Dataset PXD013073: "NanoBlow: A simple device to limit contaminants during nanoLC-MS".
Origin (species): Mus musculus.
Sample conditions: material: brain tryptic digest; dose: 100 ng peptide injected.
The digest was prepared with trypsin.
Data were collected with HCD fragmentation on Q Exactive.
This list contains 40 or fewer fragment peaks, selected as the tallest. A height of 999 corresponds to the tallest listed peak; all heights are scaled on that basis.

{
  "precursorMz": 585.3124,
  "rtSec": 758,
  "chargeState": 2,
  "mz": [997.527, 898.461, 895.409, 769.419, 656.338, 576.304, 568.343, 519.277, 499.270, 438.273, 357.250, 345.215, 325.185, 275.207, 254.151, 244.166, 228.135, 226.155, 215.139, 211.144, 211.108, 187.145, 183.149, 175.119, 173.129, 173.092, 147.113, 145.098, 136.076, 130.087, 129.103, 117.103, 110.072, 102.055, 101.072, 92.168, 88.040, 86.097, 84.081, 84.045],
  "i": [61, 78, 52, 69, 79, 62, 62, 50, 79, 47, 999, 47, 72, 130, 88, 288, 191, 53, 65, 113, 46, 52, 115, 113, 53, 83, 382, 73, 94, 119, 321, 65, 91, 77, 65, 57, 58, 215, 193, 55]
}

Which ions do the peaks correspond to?
147.113 = y1 | 275.207 = y2 | 519.277 = y4 | 656.338 = y5 | 769.419 = y6 | 898.461 = y7 | 997.527 = y8 | 499.270 = y8++ | 173.092 = b2 | 895.409 = b8 | 129.103 = y1-H2O | 130.087 = y1-NH3 | 254.151 = b3-H2O | 145.098 = a2 | 244.166 = a3 | 576.304 = p-H2O++ | 84.045 = imm E-H2O | 84.081 = imm K-NH3 | 86.097 = imm L/I | 88.040 = imm D | 102.055 = imm E | 110.072 = imm H

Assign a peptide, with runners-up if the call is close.
1) ATVELHEDKK	near certain

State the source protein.
[Pyruvate dehydrogenase (acetyl-transferring)] kinase isozyme 3, mitochondrial (Pdk3, Q922H2), residues 255 to 264.